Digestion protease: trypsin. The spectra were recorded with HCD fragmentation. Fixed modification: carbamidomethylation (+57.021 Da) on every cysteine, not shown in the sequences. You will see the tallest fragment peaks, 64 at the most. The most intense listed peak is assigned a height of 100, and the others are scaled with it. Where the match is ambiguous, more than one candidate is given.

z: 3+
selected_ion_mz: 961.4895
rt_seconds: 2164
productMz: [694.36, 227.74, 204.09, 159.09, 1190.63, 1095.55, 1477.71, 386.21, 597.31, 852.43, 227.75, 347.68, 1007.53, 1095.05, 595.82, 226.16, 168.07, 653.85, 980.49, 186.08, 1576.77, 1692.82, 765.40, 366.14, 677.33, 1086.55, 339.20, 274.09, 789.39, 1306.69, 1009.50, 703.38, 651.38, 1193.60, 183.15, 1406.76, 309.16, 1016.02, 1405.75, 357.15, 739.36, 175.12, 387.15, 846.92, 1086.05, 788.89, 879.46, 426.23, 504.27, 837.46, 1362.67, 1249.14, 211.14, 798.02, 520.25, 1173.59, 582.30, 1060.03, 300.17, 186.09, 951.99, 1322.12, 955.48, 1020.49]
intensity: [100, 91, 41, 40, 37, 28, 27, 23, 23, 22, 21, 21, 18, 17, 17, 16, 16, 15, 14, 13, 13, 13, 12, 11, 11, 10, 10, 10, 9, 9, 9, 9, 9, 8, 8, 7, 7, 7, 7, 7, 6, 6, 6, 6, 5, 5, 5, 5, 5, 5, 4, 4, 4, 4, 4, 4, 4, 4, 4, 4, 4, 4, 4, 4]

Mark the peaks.
175.12 (y1), 386.21 (y3), 597.31 (y5), 694.36 (y6), 347.68 (y6^2+), 765.40 (y7), 852.43 (y8), 980.49 (y9), 1190.63 (y11), 595.82 (y11^2+), 1362.67 (y13), 1477.71 (y14), 739.36 (y14^2+), 1576.77 (y15), 788.89 (y15^2+), 186.09 (b2), 357.15 (b4), 582.30 (b6), 879.46 (b9), 1007.53 (b10), 504.27 (b10^2+), 1193.60 (b11), 1306.69 (b12), 653.85 (b12^2+), 1405.75 (b13), 703.38 (b13^2+), 1692.82 (b16), 846.92 (b16^2+), 951.99 (b18^2+), 1016.02 (b19^2+), 1095.05 (b21^2+), 1249.14 (b24^2+), 677.33 (y6-NH3), 1173.59 (y11-NH3), 1086.05 (b21-H2O^2+), 1086.55 (b21-NH3^2+), 955.48 (precursor-H2O^3+), 183.15 (PL-CO internal), 211.14 (PL internal), 226.16 (PK internal), 300.17 (WL internal), 309.16 (PPN internal), 339.20 (PLQ internal), 387.15 (VN(deam)GD internal), 426.23 (PTVQ internal), 520.25 (PPNPN internal), 651.38 (PKPTVQ internal), 159.09 (W immonium), 789.39 (y15^2+ iso1), 1095.55 (b21^2+ iso1), 1406.76 (b13 iso1)

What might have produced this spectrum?
ANGNPKPTVQWLVN(deam)GDPLQSAPPNPNR 0.99

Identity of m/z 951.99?
m/z 951.99 is b18^2+: the first 18 residues (ANGNPKPTVQWLVNGDPL), charge 2+.

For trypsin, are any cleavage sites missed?
No site was missed.